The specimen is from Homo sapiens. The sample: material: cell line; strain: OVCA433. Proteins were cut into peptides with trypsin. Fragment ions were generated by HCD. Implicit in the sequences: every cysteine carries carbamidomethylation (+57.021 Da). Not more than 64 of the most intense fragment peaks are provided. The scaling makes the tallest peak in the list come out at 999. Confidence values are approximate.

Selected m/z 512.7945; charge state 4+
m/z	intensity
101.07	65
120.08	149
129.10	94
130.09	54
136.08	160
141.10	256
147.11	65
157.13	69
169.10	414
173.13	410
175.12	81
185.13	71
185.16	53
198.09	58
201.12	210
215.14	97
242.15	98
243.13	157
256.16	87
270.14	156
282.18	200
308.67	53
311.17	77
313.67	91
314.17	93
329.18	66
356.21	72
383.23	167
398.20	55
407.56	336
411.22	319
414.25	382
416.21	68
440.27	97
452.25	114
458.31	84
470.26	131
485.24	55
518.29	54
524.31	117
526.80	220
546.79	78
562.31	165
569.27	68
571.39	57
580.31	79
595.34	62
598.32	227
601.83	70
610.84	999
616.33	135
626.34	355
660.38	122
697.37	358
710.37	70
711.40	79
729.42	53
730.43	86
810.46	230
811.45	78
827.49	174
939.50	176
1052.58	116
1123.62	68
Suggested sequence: ISSIQSIVPALEIAN(+0.98)AHRK (prob. 99%)
Mods: deamidation on N15
Molecular formula: C90H154N26O28
Error: +3.1 ppm
Explained intensity: 80%
Bonds covered: 13 of 18
Stretches of unproven order: I1-S2, S3-S6, H17-R18
What each peak is:
* 101.07 = immonium Q
* 129.10 = y1-H2O
* 130.09 = y1-NH3
* 141.10 = int. PA-CO
* 147.11 = y1
* 157.13 = int. AL-CO
* 169.10 = int. PA
* 173.13 = a2
* 185.13 = int. AL
* 201.12 = b2
* 215.14 = int. LE-CO
* 242.15 = int. IQ
* 243.13 = int. LE
* 256.16 = y4²⁺
* 270.14 = b3-H2O
* 282.18 = int. PAL
* 311.17 = int. SIQ-H2O
* 313.67 = y5²⁺
* 314.17 = int. ALE
* 329.18 = int. SIQ
* 383.23 = b4-H2O
* 407.56 = y11³⁺
* 411.22 = int. PALE
* 416.21 = int. SSIQ
* 440.27 = y3
* 470.26 = y8²⁺
* 518.29 = y9-NH3²⁺
* 524.31 = int. PALEI
* 526.80 = y9²⁺
* 562.31 = y10²⁺
* 595.34 = int. PALEIA
* 598.32 = b6-H2O
* 601.83 = y11-H2O²⁺
* 610.84 = y11²⁺
* 616.33 = b6
* 626.34 = y5
* 660.38 = y12²⁺
* 697.37 = y6
* 711.40 = b7-H2O
* 729.42 = b7
* 810.46 = y7
* 811.45 = b8-NH3
* 939.50 = y8
* 1052.58 = y9
* 1123.62 = y10